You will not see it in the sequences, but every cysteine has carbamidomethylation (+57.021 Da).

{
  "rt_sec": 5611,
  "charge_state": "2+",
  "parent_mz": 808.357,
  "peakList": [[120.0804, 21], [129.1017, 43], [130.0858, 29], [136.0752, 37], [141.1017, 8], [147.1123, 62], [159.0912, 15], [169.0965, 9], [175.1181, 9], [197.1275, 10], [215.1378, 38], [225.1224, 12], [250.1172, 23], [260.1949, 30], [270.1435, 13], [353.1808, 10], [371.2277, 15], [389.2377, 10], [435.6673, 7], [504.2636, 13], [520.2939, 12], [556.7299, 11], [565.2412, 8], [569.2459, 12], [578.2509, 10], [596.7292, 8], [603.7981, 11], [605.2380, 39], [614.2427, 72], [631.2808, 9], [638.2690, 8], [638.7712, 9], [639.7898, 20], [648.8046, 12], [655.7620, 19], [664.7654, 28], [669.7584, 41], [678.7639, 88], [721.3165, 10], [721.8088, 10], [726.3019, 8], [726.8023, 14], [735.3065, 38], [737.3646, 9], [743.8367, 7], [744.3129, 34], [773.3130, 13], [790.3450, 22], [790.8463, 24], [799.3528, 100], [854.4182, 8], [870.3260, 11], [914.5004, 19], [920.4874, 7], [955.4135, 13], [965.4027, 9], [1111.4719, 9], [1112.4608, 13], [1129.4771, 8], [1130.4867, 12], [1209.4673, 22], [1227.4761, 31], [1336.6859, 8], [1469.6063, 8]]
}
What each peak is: 147.1123 y1 +K | 260.1949 y2 +I | 389.2377 y3 +E | 504.2636 y4 +D | 743.8367 y12++ | 870.3260 b7 | 1112.4608 b9 +IE | 1227.4761 b10 +D | 1469.6063 b12 +EI | 129.1017 y1-H2O | 130.0858 y1-NH3 | 371.2277 y3-H2O | 225.1224 b2-H2O | 353.1808 b3-H2O | 965.4027 b8-H2O | 1209.4673 b10-H2O | 215.1378 a2 | 799.3528 precursor-H2O++ | 120.0804 immonium F
Sequence: ELQAFENIEDEIK, carrying a calcium ion in place of two protons (+37.947 Da) at an undetermined site
Reliability: 90%
Protein: Calsequestrin-1 (Casq1, O09165)
Location: 169-181
Organism: Mus musculus

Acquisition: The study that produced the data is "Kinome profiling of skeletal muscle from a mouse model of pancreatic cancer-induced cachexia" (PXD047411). Organism: Mus musculus. Experimental condition: strain: C57BL/6J; material: quadriceps muscle; extract: multiplexed kinase inhibitor bead enrichment. Peptides were generated by digestion with trypsin. Fragment spectra were generated by HCD and measured on Q Exactive HF.